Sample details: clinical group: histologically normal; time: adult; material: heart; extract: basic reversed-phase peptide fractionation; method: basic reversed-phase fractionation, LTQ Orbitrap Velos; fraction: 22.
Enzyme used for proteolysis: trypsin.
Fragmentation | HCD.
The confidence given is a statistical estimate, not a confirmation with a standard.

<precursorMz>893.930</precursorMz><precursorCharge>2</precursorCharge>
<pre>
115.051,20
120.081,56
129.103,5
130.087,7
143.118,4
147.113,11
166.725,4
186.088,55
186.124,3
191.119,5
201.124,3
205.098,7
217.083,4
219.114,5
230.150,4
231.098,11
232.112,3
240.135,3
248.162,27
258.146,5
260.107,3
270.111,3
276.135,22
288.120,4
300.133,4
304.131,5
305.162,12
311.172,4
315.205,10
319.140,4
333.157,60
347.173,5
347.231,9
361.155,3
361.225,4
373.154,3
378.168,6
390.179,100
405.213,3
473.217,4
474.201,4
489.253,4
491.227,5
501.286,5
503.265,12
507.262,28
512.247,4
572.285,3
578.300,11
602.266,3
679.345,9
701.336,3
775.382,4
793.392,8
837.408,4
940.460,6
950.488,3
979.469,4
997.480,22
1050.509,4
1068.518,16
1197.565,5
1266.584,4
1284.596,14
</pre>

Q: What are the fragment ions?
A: 115.051 [b1]; 120.081 [immonium F]; 129.103 [y1-H2O]; 130.087 [y1-NH3]; 147.113 [y1]; 186.088 [b2]; 191.119 [int. AF-CO]; 201.124 [int. LS]; 205.098 [int. FG]; 217.083 [int. SE]; 219.114 [int. AF]; 230.150 [y2-H2O]; 232.112 [int. C[+57.0215]V-CO]; 240.135 [int. GLS-H2O]; 248.162 [y2]; 258.146 [int. GLS]; 260.107 [int. C[+57.0215]V]; 270.111 [int. SEA-H2O]; 276.135 [int. AFG]; 288.120 [int. SEA]; 305.162 [a3]; 319.140 [int. GFN]; 333.157 [b3]; 347.231 [y3]; 361.155 [int. C[+57.0215]VT]; 390.179 [b4]; 405.213 [int. FGLS]; 489.253 [y4-H2O]; 503.265 [b5]; 507.262 [y4]; 572.285 [b6-H2O]; 578.300 [y5]; 679.345 [y6]; 775.382 [y7-H2O]; 793.392 [y7]; 940.460 [y8]; 979.469 [y9-H2O]; 997.480 [y9]; 1050.509 [y10-H2O]; 1068.518 [y10]; 1197.565 [y11]; 1266.584 [y12-H2O]; 1284.596 [y12]

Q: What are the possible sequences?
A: [+43.0058]-AAFGLSEAGFNTAC[+57.0215]VTK
Posterior probability: 0.99
Also possible: -

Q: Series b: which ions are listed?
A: b1, b2, b3, b4 and b5.